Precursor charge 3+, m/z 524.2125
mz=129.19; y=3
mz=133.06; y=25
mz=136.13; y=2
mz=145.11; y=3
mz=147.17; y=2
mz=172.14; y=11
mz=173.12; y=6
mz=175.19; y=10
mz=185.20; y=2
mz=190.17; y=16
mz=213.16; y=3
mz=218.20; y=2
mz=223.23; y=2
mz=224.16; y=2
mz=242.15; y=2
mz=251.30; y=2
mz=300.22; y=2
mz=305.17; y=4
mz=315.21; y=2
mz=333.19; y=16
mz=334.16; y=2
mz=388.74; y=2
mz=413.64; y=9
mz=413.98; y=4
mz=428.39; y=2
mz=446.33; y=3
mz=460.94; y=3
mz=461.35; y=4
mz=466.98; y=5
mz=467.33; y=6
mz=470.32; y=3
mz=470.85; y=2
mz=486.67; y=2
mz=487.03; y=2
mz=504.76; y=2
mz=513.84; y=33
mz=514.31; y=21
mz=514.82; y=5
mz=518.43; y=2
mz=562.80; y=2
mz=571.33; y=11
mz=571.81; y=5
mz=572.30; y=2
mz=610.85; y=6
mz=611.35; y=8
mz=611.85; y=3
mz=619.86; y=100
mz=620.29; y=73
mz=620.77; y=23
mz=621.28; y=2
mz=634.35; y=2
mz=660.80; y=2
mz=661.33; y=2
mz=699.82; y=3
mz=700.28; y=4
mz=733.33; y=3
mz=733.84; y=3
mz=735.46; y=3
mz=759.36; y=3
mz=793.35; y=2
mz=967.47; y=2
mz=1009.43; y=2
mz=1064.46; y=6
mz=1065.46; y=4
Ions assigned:
immonium Y 136.13
a2 145.11
y1 175.19
a3 305.17
b3-H2O 315.21
b3 333.19
y7^2 388.74
y11^3 413.64
y3 446.33
y8^2 470.32
y9^2 513.84
precursor-H2O^3 518.43
y10^2 571.33
y11^2 619.86
y12^2 699.82
Sequence: DGC(cam)PDSYGTGDRDR (99%)
PTMs: carbamidomethylation on C3; Molecular formula: C60H91N21O27S; Mass error: +2.7 ppm; Taxon: Nitrosopumilus maritimus

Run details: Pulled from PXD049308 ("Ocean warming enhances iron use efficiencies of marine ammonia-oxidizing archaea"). Sampled organism(s): Nitrosopumilus maritimus SCM1. Recorded for this sample: strain: SCM1; material: whole cells; medium: trace metal clean medium with 1 mM ammonia. Digestion enzyme: trypsin. Spectra were acquired on Orbitrap Fusion. Fragment tolerance: 0.5 m/z.